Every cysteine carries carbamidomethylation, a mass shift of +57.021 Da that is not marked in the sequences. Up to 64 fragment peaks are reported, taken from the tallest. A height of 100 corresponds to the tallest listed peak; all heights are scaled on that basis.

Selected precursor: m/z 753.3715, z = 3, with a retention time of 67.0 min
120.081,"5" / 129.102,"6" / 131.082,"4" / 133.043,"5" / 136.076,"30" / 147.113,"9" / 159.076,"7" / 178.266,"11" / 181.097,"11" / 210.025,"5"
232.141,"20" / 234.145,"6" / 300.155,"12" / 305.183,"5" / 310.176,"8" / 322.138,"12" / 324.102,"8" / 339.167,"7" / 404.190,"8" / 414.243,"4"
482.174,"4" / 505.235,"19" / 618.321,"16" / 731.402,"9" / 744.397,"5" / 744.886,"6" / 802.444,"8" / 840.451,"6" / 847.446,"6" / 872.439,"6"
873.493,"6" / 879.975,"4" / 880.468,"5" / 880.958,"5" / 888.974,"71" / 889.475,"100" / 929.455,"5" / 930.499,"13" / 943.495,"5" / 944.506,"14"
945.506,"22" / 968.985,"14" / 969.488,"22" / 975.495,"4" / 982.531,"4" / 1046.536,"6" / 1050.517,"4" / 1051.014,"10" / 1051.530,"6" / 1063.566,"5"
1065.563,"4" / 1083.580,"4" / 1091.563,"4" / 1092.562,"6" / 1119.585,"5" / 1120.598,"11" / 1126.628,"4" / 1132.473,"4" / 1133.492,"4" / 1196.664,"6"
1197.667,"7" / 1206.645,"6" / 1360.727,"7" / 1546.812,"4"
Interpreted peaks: 232.141: y2, 404.190: y4, 505.235: y5, 618.321: y6, 731.402: y7, 802.444: y8, 873.493: y9, 930.499: y10, 1126.628: y12, 840.451: y16 2+, 888.974: y17 2+, 968.985: y18 2+, 1050.517: y19 2+, 159.076: b2, 322.138: b3, 482.174: b4, 1132.473: b9, 879.975: y17-H2O 2+, 880.468: y17-NH3 2+, 131.082: a2, 324.102: YC internal, 120.081: immonium F, 133.043: immonium C(cam), 136.076: immonium Y, 889.475: y17 2+ isotope, 969.488: y18 2+ isotope, 1051.014: y19 2+ isotope
Interpretation: SAYCPYSRFPVGAALLTGDGR
Probability: 99%
Molecular formula: C100H152N28O30S
Calculated monoisotopic mass: 2257.0950 Da
Precursor mass error: -1.0 ppm
Matched intensity: 63%
Backbone bonds with an ion: 13 of 20
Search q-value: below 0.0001
Protein: Cytidine deaminase (Cda, P56389)
Organism: Mus musculus
Neutral mass: 2257.093 Da
Residues the ladder does not order: S1-A2, Y6-F9, P10-V11, G18-D19, G20-R21

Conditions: The sample derives from Mus musculus. The proteins had been digested by trypsin. The measurements used Orbitrap Fusion Lumos as the mass spectrometer and HCD for fragmentation.